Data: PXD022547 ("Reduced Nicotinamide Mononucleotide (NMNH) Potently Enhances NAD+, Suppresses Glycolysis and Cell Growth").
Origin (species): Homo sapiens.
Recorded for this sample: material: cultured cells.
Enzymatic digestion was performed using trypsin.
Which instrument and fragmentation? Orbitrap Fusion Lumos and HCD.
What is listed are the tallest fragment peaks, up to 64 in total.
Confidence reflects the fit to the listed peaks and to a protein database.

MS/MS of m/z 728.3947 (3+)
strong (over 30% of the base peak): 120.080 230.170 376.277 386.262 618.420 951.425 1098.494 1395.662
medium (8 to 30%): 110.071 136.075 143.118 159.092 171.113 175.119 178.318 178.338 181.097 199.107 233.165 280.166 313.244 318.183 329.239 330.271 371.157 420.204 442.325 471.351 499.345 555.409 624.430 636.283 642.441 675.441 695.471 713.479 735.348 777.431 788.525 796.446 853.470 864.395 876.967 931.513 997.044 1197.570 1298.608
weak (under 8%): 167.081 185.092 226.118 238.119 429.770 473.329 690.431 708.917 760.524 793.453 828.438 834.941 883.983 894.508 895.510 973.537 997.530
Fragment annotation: 175.119 -> y1 +R | 420.204 -> y3 +NM | 636.283 -> y5 +TD | 735.348 -> y6 +V | 864.395 -> y7 +E | 951.425 -> y8 +S | 1098.494 -> y9 +F | 1197.570 -> y10 +V | 1298.608 -> y11 +T | 1395.662 -> y12 +P | 876.967 -> y13 2+ +K(+229.16) | 171.113 -> b2 +GL | 318.183 -> b3 +F | 788.525 -> b5 +IK(+229.16) | 143.118 -> a2 | 618.420 -> int. FIK(+229.16) | 120.080 -> imm. F | 230.170 -> whole tag
Putative peptide: GLFIK(+229.16)PTVFSEVTDNMR
Probability: 99%
PTMs: a TMT 6/10/11-plex tag on K5; Intensity explained: 50%; Backbone bonds with an ion: 13 of 16; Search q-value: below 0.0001; Organism: Homo sapiens; Measured neutral mass: 2182.162 Da; Order taken from the database: G1-L2, T13-D14, N15-M16